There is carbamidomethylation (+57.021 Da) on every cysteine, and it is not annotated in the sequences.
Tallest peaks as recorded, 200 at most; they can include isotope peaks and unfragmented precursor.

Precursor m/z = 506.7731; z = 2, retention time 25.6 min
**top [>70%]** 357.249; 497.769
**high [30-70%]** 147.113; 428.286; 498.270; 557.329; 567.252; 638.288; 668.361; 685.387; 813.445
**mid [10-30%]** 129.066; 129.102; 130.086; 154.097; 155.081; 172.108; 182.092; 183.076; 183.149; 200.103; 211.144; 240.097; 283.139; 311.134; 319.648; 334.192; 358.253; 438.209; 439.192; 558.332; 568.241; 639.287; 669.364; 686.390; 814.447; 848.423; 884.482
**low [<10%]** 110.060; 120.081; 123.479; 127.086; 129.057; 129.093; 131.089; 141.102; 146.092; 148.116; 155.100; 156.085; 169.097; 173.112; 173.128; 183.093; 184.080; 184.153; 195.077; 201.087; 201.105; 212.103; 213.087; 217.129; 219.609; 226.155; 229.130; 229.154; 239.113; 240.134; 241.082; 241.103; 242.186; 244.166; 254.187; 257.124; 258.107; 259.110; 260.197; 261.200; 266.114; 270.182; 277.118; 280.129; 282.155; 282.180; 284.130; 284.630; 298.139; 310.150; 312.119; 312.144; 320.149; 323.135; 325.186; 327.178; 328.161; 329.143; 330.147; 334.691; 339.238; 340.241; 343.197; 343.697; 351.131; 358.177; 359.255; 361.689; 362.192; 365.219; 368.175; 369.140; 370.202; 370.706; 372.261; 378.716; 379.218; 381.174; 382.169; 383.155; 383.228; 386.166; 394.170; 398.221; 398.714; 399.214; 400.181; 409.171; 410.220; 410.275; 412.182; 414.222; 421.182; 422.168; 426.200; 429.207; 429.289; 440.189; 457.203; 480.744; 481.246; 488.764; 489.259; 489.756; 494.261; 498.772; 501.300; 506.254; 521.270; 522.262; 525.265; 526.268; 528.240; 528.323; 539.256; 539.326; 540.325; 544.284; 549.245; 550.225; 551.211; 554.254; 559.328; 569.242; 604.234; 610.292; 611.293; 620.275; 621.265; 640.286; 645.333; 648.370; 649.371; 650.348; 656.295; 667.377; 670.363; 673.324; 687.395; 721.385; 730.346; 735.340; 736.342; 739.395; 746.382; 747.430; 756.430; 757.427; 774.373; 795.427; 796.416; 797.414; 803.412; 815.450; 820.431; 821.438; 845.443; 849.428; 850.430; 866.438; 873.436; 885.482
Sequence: QAGAQEAPIK [near certain]
Chemical formula: C43H73N13O15; Precursor mass error: -3.2 ppm; Backbone bonds with an ion: 9 of 9
Fragment matches: {"129.066": "int AG", "129.102": "y(1)-H2O", "130.086": "y(1)-NH3", "131.089": "y(1)-NH3 iso1", "141.102": "int AP-CO", "147.113": "y(1)", "148.116": "y(1) iso1", "169.097": "int AP", "172.108": "a(2)", "173.112": "a(2) iso1", "182.092": "b(2)-H2O", "183.076": "b(2)-NH3", "183.093": "b(2)-H2O iso1", "183.149": "int PI-CO", "184.080": "b(2)-NH3 iso1", "184.153": "int PI-CO iso1", "200.103": "b(2)", "201.087": "int EA", "201.105": "b(2) iso1", "211.144": "int PI", "229.130": "a(3)", "239.113": "b(3)-H2O", "240.097": "b(3)-NH3", "241.103": "b(3)-NH3 iso1", "242.186": "y(2)-H2O", "257.124": "b(3)", "258.107": "int QE", "259.110": "int QE iso1", "260.197": "y(2)", "261.200": "y(2) iso1", "280.129": "int EAP-H2O", "282.180": "int API", "298.139": "int EAP", "310.150": "b(4)-H2O", "311.134": "b(4)-NH3", "328.161": "b(4)", "329.143": "int AQE", "330.147": "int AQE iso1", "334.192": "y(6)-H2O²⁺", "334.691": "y(6)-H2O²⁺ iso1", "339.238": "y(3)-H2O", "340.241": "y(3)-H2O iso1", "343.197": "y(6)²⁺", "343.697": "y(6)²⁺ iso1", "357.249": "y(3)", "358.253": "y(3) iso1", "359.255": "y(3) iso2", "370.202": "y(7)-NH3²⁺", "370.706": "y(7)-NH3²⁺ iso1", "378.716": "y(7)²⁺", "379.218": "y(7)²⁺ iso1", "386.166": "int GAQE", "398.221": "y(8)-H2O²⁺", "398.714": "y(8)-NH3²⁺", "399.214": "y(8)-NH3²⁺ iso1", "400.181": "int AQEA", "410.275": "y(4)-H2O", "426.200": "int QEAP", "428.286": "y(4)", "429.289": "y(4) iso1", "438.209": "b(5)-H2O", "439.192": "b(5)-NH3", "497.769": "precursor-H2O²⁺", "498.270": "precursor-H2O²⁺ iso1", "498.772": "precursor-H2O²⁺ iso2", "557.329": "y(5)", "558.332": "y(5) iso1", "567.252": "b(6)-H2O", "568.241": "b(6)-NH3", "569.242": "b(6)-NH3 iso1", "638.288": "b(7)-H2O", "639.287": "b(7)-H2O iso1", "640.286": "b(7)-H2O iso2", "656.295": "b(7)", "667.377": "y(6)-H2O", "668.361": "y(6)-NH3", "669.364": "y(6)-NH3 iso1", "670.363": "y(6)-NH3 iso2", "685.387": "y(6)", "686.390": "y(6) iso1", "687.395": "y(6) iso2", "735.340": "b(8)-H2O", "736.342": "b(8)-H2O iso1", "739.395": "y(7)-NH3", "756.430": "y(7)", "757.427": "y(7) iso1", "796.416": "y(8)-NH3", "797.414": "y(8)-NH3 iso1", "813.445": "y(8)", "814.447": "y(8) iso1", "815.450": "y(8) iso2", "848.423": "b(9)-H2O", "849.428": "b(9)-H2O iso1", "850.430": "b(9)-H2O iso2", "866.438": "b(9)", "884.482": "y(9)", "885.482": "y(9) iso1"}

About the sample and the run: The sample comes from Homo sapiens. Fragmentation = HCD.